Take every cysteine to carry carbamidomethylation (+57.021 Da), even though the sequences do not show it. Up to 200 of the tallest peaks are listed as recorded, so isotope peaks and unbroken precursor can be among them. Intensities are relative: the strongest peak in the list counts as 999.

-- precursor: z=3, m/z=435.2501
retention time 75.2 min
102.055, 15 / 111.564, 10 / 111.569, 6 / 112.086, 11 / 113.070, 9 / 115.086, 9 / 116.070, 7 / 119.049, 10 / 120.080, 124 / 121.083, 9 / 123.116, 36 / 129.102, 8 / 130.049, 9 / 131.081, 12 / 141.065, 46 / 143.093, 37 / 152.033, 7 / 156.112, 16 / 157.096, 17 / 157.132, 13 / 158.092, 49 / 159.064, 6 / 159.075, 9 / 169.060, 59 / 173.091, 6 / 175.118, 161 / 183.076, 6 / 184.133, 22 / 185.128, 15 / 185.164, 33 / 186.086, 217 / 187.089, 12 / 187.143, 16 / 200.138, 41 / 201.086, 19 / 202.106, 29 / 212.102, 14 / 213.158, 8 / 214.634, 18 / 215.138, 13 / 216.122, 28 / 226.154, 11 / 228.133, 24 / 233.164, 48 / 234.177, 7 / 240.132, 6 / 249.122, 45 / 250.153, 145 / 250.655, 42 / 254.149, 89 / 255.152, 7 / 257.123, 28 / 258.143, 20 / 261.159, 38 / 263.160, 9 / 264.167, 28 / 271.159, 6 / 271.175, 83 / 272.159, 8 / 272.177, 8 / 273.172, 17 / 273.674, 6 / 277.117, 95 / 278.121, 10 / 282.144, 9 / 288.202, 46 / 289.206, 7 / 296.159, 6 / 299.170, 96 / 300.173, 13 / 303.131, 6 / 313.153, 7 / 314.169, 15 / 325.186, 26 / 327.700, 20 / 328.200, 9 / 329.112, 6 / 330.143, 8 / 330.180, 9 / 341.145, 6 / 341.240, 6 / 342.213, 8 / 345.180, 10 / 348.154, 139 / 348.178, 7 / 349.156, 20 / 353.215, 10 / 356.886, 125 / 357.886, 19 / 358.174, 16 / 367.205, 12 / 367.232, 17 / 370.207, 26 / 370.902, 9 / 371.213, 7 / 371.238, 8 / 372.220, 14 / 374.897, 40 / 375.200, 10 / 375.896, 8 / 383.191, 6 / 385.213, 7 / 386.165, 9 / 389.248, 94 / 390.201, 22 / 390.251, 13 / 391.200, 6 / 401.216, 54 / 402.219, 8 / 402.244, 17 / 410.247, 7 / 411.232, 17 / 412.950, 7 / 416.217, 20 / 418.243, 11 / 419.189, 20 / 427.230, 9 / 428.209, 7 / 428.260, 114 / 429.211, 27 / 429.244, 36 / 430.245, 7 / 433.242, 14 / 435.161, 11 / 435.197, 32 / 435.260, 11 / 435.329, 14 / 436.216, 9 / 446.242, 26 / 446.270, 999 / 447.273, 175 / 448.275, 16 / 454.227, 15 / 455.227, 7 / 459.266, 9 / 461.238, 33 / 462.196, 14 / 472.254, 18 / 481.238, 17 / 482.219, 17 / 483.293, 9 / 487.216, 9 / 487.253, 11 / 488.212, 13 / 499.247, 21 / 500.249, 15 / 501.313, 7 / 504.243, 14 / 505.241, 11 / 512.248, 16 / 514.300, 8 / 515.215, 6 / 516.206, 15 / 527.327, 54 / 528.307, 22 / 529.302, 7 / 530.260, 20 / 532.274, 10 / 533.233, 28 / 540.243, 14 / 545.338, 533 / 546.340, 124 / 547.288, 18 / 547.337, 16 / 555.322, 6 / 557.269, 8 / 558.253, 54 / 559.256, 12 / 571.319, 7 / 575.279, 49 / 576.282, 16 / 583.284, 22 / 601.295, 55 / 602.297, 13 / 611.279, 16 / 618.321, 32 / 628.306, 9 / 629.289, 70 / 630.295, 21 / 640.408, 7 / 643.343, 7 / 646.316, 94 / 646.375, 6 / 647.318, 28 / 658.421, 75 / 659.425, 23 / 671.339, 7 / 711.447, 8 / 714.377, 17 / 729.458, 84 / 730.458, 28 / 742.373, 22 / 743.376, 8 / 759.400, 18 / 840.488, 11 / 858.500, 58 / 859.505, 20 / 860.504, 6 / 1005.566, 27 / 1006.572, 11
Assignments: y1 at 175.118 | y2 at 288.202 | y3 at 389.248 | y4 at 446.270 | y5 at 545.338 | y5^2 at 273.172 | y6 at 658.421 | y7 at 729.458 | y8 at 858.500 | y9 at 1005.566 | b2 at 186.086 | b3 at 299.170 | b4 at 446.242 | b5 at 575.279 | b6 at 646.316 | b7 at 759.400 | y3-H2O at 371.238 | y3-NH3 at 372.220 | y4-H2O at 428.260 | y4-H2O^2 at 214.634 | y5-H2O at 527.327 | y5-NH3 at 528.307 | y5-H2O^2 at 264.167 | y6-H2O at 640.408 | y7-H2O at 711.447 | y8-H2O at 840.488 | b2-NH3 at 169.060 | b3-NH3 at 282.144 | b4-NH3 at 429.211 | b5-H2O at 557.269 | b5-NH3 at 558.253 | b6-H2O at 628.306 | b6-NH3 at 629.289 | b7-NH3 at 742.373 | a2 at 158.092 | a3 at 271.175 | a4 at 418.243 | a5 at 547.288 | a6 at 618.321 | p-H2O^3 at 429.244 | internal VG-CO at 129.102 | internal GT-CO at 131.081 | internal GT-H2O at 141.065 | internal VG at 157.096 | internal AL-CO at 157.132 | internal GT at 159.075 | internal EA-CO at 173.091 | internal EA-H2O at 183.076 | internal AL at 185.128 | internal LV-CO at 185.164 | internal TL-CO at 187.143 | internal NI-CO at 200.138 | internal EA at 201.086 | internal LV at 213.158 | internal TL at 215.138 | internal NI at 228.133 | internal IF-CO at 233.164 | internal VGT-H2O at 240.132 | internal FE-CO at 249.122 | internal GTL-H2O at 254.149 | internal VGT at 258.143 | internal IF at 261.159 | internal GTL at 272.159 | internal FE at 277.117 | internal EAL-H2O at 296.159 | internal EAL at 314.169 | internal FEA-H2O at 330.143 | internal FEA at 348.154 | internal NIF at 375.200 | internal IFE at 390.201 | internal IFEA at 461.238 | internal NIFE at 504.243 | E immonium at 102.055 | R-NH3 immonium at 112.086 | F immonium at 120.080 | F immonium iso1 at 121.083 | b2 iso1 at 187.089 | internal GTL-H2O iso1 at 255.152 | a3 iso1 at 272.177 | y5^2 iso1 at 273.674 | internal FE iso1 at 278.121 | y2 iso1 at 289.206 | b3 iso1 at 300.173 | internal FEA iso1 at 349.156 | y3 iso1 at 390.251 | internal IFE iso1 at 391.200 | y4 iso1 at 447.273 | y4 iso2 at 448.275 | y5 iso1 at 546.340 | b5-NH3 iso1 at 559.256 | b5 iso1 at 576.282 | b6-NH3 iso1 at 630.295 | b6 iso1 at 647.318 | y6 iso1 at 659.425 | y7 iso1 at 730.458 | b7-NH3 iso1 at 743.376 | y8 iso1 at 859.505 | y8 iso2 at 860.504 | y9 iso1 at 1006.572
Putative IDs:
1. ANIFEALVGTLR: very strong, 99%
Calculated mass: 1302.7296 Da | Precursor mass error: -0.9 ppm | Share of listed intensity explained: 75% | Backbone bonds with an ion: 10 of 11 | Precursor neutral mass: 1302.728 Da

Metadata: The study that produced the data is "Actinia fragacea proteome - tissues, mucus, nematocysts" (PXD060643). The sample was obtained from Actinia fragacea. Sample details: extract: SDT buffer protein extract, trypsin digest. Peptides were generated by digestion with trypsin. Setup: Q Exactive HF, HCD.